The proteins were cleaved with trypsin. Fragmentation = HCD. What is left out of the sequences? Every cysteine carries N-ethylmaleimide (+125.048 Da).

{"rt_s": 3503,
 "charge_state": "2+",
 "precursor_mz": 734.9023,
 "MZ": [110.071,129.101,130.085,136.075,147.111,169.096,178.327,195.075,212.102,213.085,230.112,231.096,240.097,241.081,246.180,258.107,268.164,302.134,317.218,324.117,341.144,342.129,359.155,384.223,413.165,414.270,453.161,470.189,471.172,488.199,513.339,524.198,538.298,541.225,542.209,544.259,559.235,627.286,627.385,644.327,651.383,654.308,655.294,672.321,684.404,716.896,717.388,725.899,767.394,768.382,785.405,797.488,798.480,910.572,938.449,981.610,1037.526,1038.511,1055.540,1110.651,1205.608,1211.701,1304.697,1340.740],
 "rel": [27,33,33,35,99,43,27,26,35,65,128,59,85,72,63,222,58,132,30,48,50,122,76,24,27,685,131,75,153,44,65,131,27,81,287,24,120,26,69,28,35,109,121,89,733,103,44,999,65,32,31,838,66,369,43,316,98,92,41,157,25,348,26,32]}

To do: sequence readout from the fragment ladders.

Since the precursor at m/z 734.9023 has charge 2+, its neutral mass is 1467.790 Da.

y ions in order from the C-terminus, measured from water plus a proton (19.018):
y1 147.111: +128.093 = K
y2 246.180: +99.069 = V
y3 317.218: +71.038 = A
y4 414.270: +97.052 = P
y5 513.339: +99.069 = V
y6 627.385: +114.046 = N
y7 684.404: +57.019 = G
y8 797.488: +113.084 = L/I
y9 910.572: +113.084 = L/I
y10 981.610: +71.038 = A
y11 1110.651: +129.041 = E
y12 1211.701: +101.050 = T
y13 1340.740: +129.039 = E
Delta (MH+ - last y): 128.06 = Q

b series (read from the N-terminus; start 1.007, a proton):
b2 258.107: +257.100 = a gap that could be A + W, or E + Q
b3 359.155: +101.048 = T
b4 488.199: +129.044 = E
b5 559.235: +71.036 = A
b6 672.321: +113.086 = L/I
b7 785.405: +113.084 = L/I
b(n) 1055.540: +270.135 = a gap that could be N + R

The matching peptide is QETEAILGNVPAVK; 1467.793 Da is its calculated mass. Telling L from I takes more than these masses.

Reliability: confident, 99%
What each peak is: 147.111 (y1); 246.180 (y2); 317.218 (y3); 414.270 (y4); 513.339 (y5); 627.385 (y6); 684.404 (y7); 797.488 (y8); 910.572 (y9); 981.610 (y10); 1110.651 (y11); 1211.701 (y12); 1340.740 (y13); 258.107 (b2); 359.155 (b3); 488.199 (b4); 559.235 (b5); 672.321 (b6); 785.405 (b7); 1055.540 (b10); 129.101 (y1-18); 130.085 (y1-17); 240.097 (b2-18); 241.081 (b2-17); 341.144 (b3-18); 342.129 (b3-17); 470.189 (b4-18); 471.172 (b4-17); 541.225 (b5-18); 542.209 (b5-17); 654.308 (b6-18); 655.294 (b6-17); 767.394 (b7-18); 768.382 (b7-17); 938.449 (b9-18); 1037.526 (b10-18); 1038.511 (b10-17); 1205.608 (b12-18); 1304.697 (b13-18); 230.112 (a2); 644.327 (a6); 725.899 (precursor-18^2+); 169.096 (internal-PA); 213.085 (internal-ET-18); 231.096 (internal-ET); 268.164 (internal-VPA); 302.134 (internal-TEA); 384.223 (internal-LGNV)